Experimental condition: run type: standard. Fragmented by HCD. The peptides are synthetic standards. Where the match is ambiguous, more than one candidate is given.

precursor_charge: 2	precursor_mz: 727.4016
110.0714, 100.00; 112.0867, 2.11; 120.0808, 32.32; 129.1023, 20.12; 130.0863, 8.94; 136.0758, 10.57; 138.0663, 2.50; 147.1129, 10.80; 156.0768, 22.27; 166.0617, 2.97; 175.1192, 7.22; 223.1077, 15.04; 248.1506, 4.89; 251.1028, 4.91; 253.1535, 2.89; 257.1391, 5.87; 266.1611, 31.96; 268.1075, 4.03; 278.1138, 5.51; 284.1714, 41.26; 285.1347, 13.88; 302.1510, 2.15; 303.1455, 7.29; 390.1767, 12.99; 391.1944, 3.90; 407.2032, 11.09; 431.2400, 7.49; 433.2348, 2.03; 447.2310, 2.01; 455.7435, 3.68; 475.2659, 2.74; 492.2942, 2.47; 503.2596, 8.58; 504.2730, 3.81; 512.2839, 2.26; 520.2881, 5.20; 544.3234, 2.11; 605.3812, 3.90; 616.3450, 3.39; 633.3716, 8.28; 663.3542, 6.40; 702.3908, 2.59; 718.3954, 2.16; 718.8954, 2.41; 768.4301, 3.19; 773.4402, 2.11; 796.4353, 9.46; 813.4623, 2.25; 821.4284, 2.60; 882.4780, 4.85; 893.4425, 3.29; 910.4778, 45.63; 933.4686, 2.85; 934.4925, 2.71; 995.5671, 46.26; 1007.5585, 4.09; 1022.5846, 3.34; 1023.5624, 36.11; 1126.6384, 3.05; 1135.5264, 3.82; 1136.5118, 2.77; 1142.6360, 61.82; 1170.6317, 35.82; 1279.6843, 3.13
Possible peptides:
- SYRIIYNLFHK, almost certain, 99%
Mods: none | Matched intensity: 85% | Bonds covered: 9 of 10 | Observed mass: 1452.789 Da | Order not fixed by the main ion series: S1-Y2
Identified fragments: 110.07 imm(H) | 112.09 imm(R-NH3) | 120.08 imm(F) | 129.10 y1-H2O | 130.09 y1-NH3 | 136.08 imm(Y) | 147.11 y1 | 223.11 a2 | 251.10 b2 | 257.14 int. FH-CO | 266.16 y2-H2O | 278.11 int. YN | 284.17 y2 | 285.13 int. FH | 390.18 b3-NH3 | 391.19 int. IYN | 407.20 b3 | 431.24 y3 | 447.23 b7-NH3++ | 455.74 b7++ | 492.29 a4 | 503.26 b4-NH3 | 512.28 b8++ | 520.29 b4 | 544.32 y4 | 605.38 a5 | 616.35 b5-NH3 | 633.37 b5 | 718.40 parent-H2O++ | 718.90 parent-H2O++ 13C | 796.44 b6 | 821.43 y6 | 882.48 a7 | 910.48 b7 | 995.57 a8 | 1023.56 b8 | 1142.64 a9 | 1170.63 b9